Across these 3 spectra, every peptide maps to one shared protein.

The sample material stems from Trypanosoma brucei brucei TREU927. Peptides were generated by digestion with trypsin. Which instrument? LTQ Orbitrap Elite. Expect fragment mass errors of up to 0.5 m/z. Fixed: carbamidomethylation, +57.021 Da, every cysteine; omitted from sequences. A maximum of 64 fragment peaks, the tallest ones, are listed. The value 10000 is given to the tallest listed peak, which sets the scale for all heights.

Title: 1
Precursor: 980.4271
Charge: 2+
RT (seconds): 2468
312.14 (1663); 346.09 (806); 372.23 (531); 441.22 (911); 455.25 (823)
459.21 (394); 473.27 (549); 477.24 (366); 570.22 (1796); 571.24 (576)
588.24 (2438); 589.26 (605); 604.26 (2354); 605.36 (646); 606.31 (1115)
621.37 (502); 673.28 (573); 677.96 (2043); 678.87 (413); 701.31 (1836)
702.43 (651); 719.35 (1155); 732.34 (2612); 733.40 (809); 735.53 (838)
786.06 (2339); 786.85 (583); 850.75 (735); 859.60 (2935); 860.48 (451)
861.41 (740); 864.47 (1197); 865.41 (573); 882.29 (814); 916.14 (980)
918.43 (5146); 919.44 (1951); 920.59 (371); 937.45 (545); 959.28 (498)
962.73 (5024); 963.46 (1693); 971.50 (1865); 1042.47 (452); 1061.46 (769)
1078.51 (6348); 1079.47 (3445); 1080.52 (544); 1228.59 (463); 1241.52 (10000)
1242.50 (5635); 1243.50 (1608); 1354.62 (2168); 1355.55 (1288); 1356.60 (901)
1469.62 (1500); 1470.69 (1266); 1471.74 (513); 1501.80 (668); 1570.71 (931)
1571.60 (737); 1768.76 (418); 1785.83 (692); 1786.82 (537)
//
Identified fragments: y2 +HR (312.14); y3 +E (441.22); y4 +Y (604.26); y5 +Q (732.34); y6 +E (861.41); y7 +G (918.43); y8 +C (1078.51); y9 +Y (1241.52); y9^2 (621.37); y10 +I (1354.62); y10^2 (677.96); y11 +D (1469.62); y11^2 (735.53); y12 +T (1570.71); y12^2 (786.06); y13^2 +F (859.60); y14^2 +L (916.14); b5 (606.31); b6 +I (719.35); b7 +Y (882.29); b8 +C (1042.47); b10 +GE (1228.59); b11 +Q (1356.60); b14 +YEH (1785.83); y8-NH3 (1061.46); b3-H2O (372.23); b4-H2O (473.27); b5-H2O (588.24); b6-H2O (701.31); b7-H2O (864.47); b14-NH3 (1768.76); p-H2O^2 (971.50); y4 13C (605.36); b6-H2O 13C (702.43); y5 13C (733.40); y7 13C (919.44); y8 13C (1079.47); y9 13C (1242.50); y10 13C (1355.55); y11 13C (1470.69); y12 13C (1571.60); b14 13C (1786.82)
Peptide: ELFTDIYCGEQYEHR
P(correct): 99%

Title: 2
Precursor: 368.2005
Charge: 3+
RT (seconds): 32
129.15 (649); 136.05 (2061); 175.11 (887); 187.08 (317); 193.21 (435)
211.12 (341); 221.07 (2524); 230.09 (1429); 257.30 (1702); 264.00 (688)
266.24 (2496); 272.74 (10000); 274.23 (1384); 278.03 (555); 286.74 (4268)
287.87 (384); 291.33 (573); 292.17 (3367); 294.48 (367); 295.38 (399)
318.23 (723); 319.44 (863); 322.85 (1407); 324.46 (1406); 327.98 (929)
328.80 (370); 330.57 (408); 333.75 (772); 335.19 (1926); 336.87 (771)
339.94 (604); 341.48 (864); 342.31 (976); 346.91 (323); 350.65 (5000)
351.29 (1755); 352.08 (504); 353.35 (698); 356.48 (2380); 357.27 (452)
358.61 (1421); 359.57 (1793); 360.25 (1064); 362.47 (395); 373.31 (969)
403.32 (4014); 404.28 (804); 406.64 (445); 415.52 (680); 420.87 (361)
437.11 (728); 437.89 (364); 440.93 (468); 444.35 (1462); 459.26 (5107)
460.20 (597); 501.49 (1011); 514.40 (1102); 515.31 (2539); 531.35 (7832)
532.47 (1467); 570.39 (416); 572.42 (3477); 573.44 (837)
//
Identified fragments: y1 +R (175.11); y2 +V (274.23); y3 +E (403.32); y4 +Q (531.35); y4^2 (266.24); y5^2 +I (322.85); y8^2 +KND (501.49); b4 (459.26); b5 +I (572.42); b5^2 (286.74); b6^2 +Q (350.65); b4^2 or b2 (230.09); y4-H2O^2 or y2-NH3 (257.30); y3 13C (404.28); b4 13C (460.20); y4 13C (532.47); b5 13C (573.44)
Peptide: TKNDIQEVR
P(correct): 99%

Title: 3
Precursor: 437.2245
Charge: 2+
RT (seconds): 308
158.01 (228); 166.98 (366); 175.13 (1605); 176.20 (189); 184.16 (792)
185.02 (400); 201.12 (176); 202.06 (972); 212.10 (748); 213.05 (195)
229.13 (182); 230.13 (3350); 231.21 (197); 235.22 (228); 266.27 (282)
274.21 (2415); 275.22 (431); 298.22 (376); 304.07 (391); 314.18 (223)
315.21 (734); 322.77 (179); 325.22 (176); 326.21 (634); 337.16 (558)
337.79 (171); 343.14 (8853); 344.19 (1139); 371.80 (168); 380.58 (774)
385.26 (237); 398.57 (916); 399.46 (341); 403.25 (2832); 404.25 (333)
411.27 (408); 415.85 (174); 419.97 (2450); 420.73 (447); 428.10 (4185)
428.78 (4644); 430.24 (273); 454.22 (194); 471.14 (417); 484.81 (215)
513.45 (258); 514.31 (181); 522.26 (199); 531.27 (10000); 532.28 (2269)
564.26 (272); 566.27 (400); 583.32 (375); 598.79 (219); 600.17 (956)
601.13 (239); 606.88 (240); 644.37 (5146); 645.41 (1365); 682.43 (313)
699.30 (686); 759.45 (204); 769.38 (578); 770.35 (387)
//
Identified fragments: y1 +R (175.13); y2 +V (274.21); y3 +E (403.25); y4 +Q (531.27); y5 +I (644.37); y6 +D (759.45); b2 +ND (230.13); b3 +I (343.14); b4 +Q (471.14); b5 +E (600.17); b6 +V (699.30); y3-H2O (385.26); b2-H2O (212.10); b3-NH3 (326.21); b5-NH3 (583.32); a2 (202.06); a3 (315.21); p-H2O^2 (428.10); y3 13C (404.25); y4 13C (532.28); b5 13C (601.13); y5 13C (645.41)
Peptide: NDIQEVR
P(correct): 99%

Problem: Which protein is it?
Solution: pyruvate dehydrogenase (acetyl-transferring) (Tb10.389.0890, Q388X3).

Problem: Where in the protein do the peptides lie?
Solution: TKNDIQEVR (294-302), NDIQEVR (296-302), ELFTDIYCGEQYEHR (354-368).

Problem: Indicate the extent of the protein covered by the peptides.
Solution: The peptides cover 24 of the 378 residues, i.e. 6%.